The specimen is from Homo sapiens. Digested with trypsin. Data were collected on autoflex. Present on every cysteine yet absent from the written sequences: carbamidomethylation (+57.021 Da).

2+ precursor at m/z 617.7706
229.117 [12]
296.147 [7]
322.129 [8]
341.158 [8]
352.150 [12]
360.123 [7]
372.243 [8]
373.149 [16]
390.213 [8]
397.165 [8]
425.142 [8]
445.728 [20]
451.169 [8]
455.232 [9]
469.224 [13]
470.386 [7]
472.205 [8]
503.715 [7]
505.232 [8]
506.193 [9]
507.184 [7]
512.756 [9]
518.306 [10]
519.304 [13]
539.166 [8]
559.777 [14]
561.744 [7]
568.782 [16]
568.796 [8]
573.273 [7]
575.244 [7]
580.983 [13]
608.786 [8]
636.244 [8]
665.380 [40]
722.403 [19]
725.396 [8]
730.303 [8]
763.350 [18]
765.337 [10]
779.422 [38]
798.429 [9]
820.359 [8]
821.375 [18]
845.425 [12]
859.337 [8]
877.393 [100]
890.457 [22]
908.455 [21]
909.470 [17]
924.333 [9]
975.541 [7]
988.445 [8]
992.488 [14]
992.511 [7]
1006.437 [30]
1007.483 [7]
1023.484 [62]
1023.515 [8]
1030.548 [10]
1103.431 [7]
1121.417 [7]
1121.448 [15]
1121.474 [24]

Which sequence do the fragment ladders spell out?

With m/z 617.7706 and charge 2+, the precursor has a neutral mass of 1233.527 Da.

y ladder, read from the C-terminal end, beginning with water plus a proton (19.018):
y? 469.224: +450.206 = a gap, left open
y? 763.350: +294.126 = perhaps F + F
y? 820.359: +57.009 = G
y? 877.393: +57.034 = G
y? 1006.437: +129.044 = E
y? 1121.474: +115.037 = D
From: last y ion; to: whole peptide (MH+); difference: 113.06 = L/I

With a proton (1.007) as the starting point, the b ladder from the N-terminus reads:
b2 229.117: +228.110 = perhaps D + L/I, or E + V, or M + P (order unknown)
b? 472.205: +243.088 = perhaps D + Q, or E + N, or G + W (order unknown)

Partial sequence: LDEGG[gap 294.126][gap 450.206]. I and L are not distinguished.

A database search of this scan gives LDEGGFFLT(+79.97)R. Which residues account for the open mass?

Gap 294.126 -> FF (294.137)
Gap 450.206 -> LT(+79.97)R (450.199)
The whole peptide comes to 1233.543 Da, against 1233.527 measured.

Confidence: 0.99
Interpreted peaks:
ion	m/z
b2+	229.117
y7-H3PO4++	390.213
b4-H2O+	397.165
y3+	469.224
b5+	472.205
y8++	503.715
y4-H3PO4+	518.306
precursor-H3PO4++	568.796
y5-H3PO4+	665.380
y6-H3PO4+	722.403
y5+	763.350
y7-H3PO4+	779.422
y6+	820.359
y7+	877.393
y8-H3PO4+	908.455
y8-H2O+	988.445
y8+	1006.437
y9-H3PO4+	1023.484
y9+	1121.474